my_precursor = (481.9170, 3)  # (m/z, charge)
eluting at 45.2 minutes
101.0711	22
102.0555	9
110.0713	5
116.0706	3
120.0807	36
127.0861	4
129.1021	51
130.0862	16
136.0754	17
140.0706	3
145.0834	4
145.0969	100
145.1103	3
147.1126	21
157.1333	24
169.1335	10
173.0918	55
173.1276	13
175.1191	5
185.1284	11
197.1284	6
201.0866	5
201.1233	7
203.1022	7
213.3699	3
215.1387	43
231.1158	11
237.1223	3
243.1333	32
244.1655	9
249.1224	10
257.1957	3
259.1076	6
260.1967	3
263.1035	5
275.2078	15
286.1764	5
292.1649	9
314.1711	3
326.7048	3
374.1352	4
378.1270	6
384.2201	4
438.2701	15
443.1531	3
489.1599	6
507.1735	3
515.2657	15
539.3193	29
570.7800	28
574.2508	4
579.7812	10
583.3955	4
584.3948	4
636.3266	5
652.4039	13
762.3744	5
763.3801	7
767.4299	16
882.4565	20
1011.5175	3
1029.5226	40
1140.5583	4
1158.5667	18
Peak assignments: 145.10 -> a2 | 173.09 -> b2 | 129.10 -> y1-H2O | 215.14 -> internal IT | 1029.52 -> y8 | 120.08 -> imm. F | 243.13 -> internal IE | 539.32 -> y4 | 570.78 -> y9-H2O²⁺ | 157.13 -> internal AI-CO | 147.11 -> y1 | 882.46 -> y7 | 1158.57 -> y9 | 136.08 -> imm. Y | 767.43 -> y6 | 130.09 -> y1-NH3 | 515.27 -> y8²⁺ | 438.27 -> y3 | 275.21 -> y2 | 652.40 -> y5 | 185.13 -> internal AI | 579.78 -> y9²⁺ | 292.16 -> internal YK | 102.06 -> imm. E | 378.13 -> internal FDD | 197.13 -> internal IT-H2O | 636.33 -> y10²⁺ | 286.18 -> b3 | 263.10 -> internal FD | 1140.56 -> y9-H2O | 384.22 -> y6²⁺ | 314.17 -> internal AIE | 507.17 -> internal EFDD | 1011.52 -> y8-H2O | 257.20 -> y2-H2O | 326.70 -> y5²⁺
Ranked matches:
#1 TAIEFDDITYKK (confidence 0.99)
PTMs: none
Elemental formula: C66H102N14O22
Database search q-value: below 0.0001
Protein: 1,4-dihydroxy-2-naphthoyl-CoA synthase (menB, A0ABY0UCX3)

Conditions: Organism(s): Maribacter sp. MAR_2009_72. Experimental condition: strain: MAR_2009_72 (DSM 29384); material: cells; medium: HaHa_100V with 0.3 g/L casamino acids; treatment: galactose; dose: 2 g/L; time: harvest at OD600 0.25. Digestion was done with trypsin. Acquisition details: instrument Q Exactive HF, fragmentation HCD.